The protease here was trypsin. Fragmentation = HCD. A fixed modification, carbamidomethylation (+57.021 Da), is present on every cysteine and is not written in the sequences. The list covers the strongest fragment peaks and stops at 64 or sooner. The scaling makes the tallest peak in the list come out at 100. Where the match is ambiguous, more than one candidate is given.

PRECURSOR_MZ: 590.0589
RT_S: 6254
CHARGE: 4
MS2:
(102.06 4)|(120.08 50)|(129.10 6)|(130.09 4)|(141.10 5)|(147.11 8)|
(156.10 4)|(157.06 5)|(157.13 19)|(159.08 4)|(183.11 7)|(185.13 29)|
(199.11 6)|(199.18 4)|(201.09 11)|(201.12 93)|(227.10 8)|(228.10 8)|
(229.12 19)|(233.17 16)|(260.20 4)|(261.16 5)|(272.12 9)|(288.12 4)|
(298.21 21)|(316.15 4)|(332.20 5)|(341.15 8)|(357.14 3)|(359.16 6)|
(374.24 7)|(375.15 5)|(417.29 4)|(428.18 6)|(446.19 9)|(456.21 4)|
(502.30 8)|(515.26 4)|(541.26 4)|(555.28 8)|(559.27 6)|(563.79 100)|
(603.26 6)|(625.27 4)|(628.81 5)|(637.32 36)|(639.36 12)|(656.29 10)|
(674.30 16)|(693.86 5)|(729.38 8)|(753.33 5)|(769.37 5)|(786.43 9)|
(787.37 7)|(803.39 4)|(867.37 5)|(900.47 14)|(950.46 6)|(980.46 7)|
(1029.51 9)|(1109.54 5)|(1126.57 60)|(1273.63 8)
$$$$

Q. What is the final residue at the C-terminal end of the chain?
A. K = lysine.

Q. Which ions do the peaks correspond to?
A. 147.11: y_1 | 260.20: y_2 | 374.24: y_3 | 502.30: y_4 | 639.36: y_5 | 786.43: y_6 | 1029.51: y_8 | 515.26: y_8²⁺ | 1126.57: y_9 | 563.79: y_9²⁺ | 1273.63: y_10 | 637.32: y_10²⁺ | 693.86: y_11²⁺ | 729.38: y_12²⁺ | 229.12: b_2 | 316.15: b_3 | 603.26: b_6 | 674.30: b_7 | 900.47: b_9 | 129.10: y_1-H2O | 130.09: y_1-NH3 | 1109.54: y_9-NH3 | 555.28: y_9-NH3²⁺ | 628.81: y_10-NH3²⁺ | 456.21: b_5-H2O | 656.29: b_7-H2O | 769.37: b_8-H2O | 201.12: a_2 | 157.13: internal-AI-CO | 159.08: internal-SA | 185.13: internal-AI | 199.11: internal-PE-CO | 201.09: internal-AE | 227.10: internal-PE | 233.17: internal-LF-CO | 261.16: internal-LF | 272.12: internal-AEA | 288.12: internal-SAE | 298.21: internal-AIL | 332.20: internal-ALF | 341.15: internal-PEN | 359.16: internal-SAEA | 375.15: internal-SSAE | 625.27: internal-PENFH | 753.33: internal-PENFHQ | 102.06: imm(E) | 120.08: imm(F)

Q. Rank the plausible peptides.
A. DLSSAEAILALFPENFHQNLK (prob. 99%)